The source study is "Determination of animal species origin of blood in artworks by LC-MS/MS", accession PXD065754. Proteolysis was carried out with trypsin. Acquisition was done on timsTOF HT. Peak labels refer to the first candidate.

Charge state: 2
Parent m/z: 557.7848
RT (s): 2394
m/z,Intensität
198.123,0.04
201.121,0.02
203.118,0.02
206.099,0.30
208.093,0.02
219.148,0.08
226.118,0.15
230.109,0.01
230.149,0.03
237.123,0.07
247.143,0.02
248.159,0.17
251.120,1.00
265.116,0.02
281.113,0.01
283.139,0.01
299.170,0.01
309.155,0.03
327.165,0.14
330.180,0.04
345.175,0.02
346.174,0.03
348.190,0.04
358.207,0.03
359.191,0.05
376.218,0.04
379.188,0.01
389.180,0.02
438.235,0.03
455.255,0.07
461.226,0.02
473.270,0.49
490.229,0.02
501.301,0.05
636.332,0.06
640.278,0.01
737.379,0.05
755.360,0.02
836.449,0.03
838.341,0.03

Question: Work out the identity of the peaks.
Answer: 248.159 = y2, 376.218 = y3, 473.270 = y4, 636.332 = y5, 737.379 = y6, 836.449 = y7, 230.149 = y2-H2O, 358.207 = y3-H2O, 359.191 = y3-NH3, 455.255 = y4-H2O, 251.120 = a2, 198.123 = int. PQ-CO, 201.121 = int. VT, 219.148 = int. FV-CO, 226.118 = int. PQ, 237.123 = int. TY-CO, 247.143 = int. FV, 265.116 = int. TY, 309.155 = int. PQT-H2O, 327.165 = int. PQT, 330.180 = int. FVT-H2O, 348.190 = int. FVT, 389.180 = int. YPQ, 490.229 = int. TYPQ

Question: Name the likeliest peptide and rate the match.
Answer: MFVTYPQTK
Probability: 99%

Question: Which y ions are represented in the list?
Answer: y2, y3, y4, y5, y6 and y7.

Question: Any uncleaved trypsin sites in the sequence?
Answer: The peptide contains none.